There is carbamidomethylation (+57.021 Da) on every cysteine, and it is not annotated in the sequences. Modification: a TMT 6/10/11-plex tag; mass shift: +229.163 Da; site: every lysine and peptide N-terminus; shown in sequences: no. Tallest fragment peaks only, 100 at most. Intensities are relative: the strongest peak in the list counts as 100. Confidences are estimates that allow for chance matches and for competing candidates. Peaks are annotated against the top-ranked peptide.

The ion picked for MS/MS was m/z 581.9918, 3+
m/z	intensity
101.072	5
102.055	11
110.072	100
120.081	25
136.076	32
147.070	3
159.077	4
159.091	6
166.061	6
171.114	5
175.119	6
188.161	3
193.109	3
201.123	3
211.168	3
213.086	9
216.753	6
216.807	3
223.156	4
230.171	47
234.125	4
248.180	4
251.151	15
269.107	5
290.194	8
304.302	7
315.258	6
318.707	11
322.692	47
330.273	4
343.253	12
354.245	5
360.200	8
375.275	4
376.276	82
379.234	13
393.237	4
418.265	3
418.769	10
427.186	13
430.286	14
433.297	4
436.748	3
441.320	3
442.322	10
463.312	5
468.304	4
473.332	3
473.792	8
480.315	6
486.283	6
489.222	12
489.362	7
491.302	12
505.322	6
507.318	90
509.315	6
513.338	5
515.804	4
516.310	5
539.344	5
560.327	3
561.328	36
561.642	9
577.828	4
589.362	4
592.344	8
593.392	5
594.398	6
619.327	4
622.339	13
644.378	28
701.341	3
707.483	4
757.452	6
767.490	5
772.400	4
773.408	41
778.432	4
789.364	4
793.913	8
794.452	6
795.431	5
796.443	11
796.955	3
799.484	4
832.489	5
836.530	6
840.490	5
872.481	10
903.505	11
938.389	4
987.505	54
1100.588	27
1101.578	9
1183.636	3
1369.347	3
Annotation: H immonium at 110.07 | internal PD at 213.09 | internal LH-CO at 223.16 | whole tag at 230.17 | internal LH at 251.15 | internal HM at 269.11 | a1 at 315.26 | y3(2+) at 322.69 | b1 at 343.25 | y1 at 376.28 | y4(2+) at 379.23 | internal PDVD at 427.19 | b2 at 430.29 | y5(2+) at 436.75 | y6(2+) at 486.28 | y2 at 507.32 | b3 at 561.33 | b9(2+) at 619.33 | y3 at 644.38 | b5 at 773.41 | b6 at 872.48 | b7 at 987.51 | b8 at 1100.59 | y8 at 1183.64
Matches:
  ISMPDVDLHMK	confident, 99%
Modifications: only the fixed ones
Precursor mass error: +4.1 ppm
Intensity explained: 59%
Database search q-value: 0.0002
Neutral mass: 1742.954 Da

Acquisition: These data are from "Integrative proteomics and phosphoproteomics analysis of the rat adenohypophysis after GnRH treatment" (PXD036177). organism=Rattus norvegicus. The digest was prepared with trypsin. Instrument: Q Exactive HF, HCD.